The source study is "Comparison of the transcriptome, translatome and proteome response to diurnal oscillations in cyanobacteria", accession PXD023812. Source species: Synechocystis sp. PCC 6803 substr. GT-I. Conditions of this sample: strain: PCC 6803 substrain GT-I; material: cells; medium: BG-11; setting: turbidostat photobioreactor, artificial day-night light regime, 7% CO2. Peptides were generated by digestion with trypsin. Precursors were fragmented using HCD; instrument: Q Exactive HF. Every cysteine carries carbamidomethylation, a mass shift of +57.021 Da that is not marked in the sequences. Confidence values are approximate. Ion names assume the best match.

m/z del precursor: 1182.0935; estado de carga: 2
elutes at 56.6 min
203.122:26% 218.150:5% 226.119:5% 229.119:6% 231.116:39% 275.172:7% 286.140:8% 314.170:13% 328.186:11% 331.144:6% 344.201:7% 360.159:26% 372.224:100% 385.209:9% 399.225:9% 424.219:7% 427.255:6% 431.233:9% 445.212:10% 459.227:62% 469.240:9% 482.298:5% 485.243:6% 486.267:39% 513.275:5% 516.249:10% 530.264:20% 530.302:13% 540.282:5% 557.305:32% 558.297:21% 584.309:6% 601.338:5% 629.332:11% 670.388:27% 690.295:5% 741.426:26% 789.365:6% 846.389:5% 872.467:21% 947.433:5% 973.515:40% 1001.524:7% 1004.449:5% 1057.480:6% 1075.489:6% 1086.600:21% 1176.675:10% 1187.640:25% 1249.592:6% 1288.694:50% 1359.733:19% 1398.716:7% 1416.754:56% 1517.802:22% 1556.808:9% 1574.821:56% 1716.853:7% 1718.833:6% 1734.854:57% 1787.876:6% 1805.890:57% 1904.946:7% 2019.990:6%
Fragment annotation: a2 = 203.122, y2 = 218.150, internal PGA = 226.119, internal LD = 229.119, b2 = 231.116, y3 = 275.172, internal DVA = 286.140, internal LDV = 328.186, internal VAC = 331.144, b3 = 344.201, internal MLD = 360.159, y4 = 372.224, internal LDVA = 399.225, a4 = 431.233, b4 = 459.227, y5-NH3 = 469.240, y5 = 486.267, a5 = 530.302, b5-H2O = 540.282, y6 = 557.305, b5 = 558.297, a6 = 601.338, b6 = 629.332, y7 = 670.388, y8 = 741.426, b7 = 789.365, b8 = 846.389, y9 = 872.467, b9 = 947.433, y10 = 973.515, b10 = 1004.449, b11-H2O = 1057.480, b11 = 1075.489, y11 = 1086.600, y12 = 1187.640, y13 = 1288.694, y14 = 1359.733, y15 = 1416.754, y16 = 1517.802, y17-H2O = 1556.808, y17 = 1574.821, y18-H2O = 1716.853, y18 = 1734.854, y19-H2O = 1787.876, y19 = 1805.890, y20 = 1904.946, y21 = 2019.990
Ranking: {"VMLDVACGTGATTLTMALANPGAK": "99%"}
Modifications: only the fixed ones
Formula: C99H171N27O33S3
Monoisotopic mass: 2362.1695 Da
Precursor error: +1.3 ppm
Cleavages seen: 21 of 23
Protein: Sll1693 protein (sll1693, P73705)
Location: 61-84
Species: Synechocystis sp.